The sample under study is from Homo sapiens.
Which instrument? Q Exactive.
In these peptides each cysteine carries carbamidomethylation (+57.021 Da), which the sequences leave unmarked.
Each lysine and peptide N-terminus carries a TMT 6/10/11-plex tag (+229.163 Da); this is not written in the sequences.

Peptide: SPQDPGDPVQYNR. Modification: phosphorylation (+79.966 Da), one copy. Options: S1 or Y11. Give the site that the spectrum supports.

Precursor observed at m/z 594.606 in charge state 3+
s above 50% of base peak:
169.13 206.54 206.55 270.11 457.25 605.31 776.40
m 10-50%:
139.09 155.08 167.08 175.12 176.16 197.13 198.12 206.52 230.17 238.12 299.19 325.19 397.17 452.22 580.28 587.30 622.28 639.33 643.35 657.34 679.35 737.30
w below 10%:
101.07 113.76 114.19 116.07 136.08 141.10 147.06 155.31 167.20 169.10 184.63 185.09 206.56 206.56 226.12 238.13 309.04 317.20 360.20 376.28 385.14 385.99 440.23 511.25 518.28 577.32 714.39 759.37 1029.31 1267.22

The evidence from y4 at 580.28, b4 at 737.30 and y6 at 776.40 fits S1 and not Y11. Modification site S1, peptide S[+79.9663]PQDPGDPVQYNR.

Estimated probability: 99%
Fragment assignments:
101.07 → immonium Q
136.08 → immonium Y
175.12 → y1
230.17 → whole tag
270.11 → DPG internal
325.19 → PVQ internal
385.14 → DPGD internal
397.17 → b1
452.22 → y3
580.28 → y4
622.28 → b3
639.33 → b4-98
679.35 → y5
737.30 → b4
759.37 → y6-17
776.40 → y6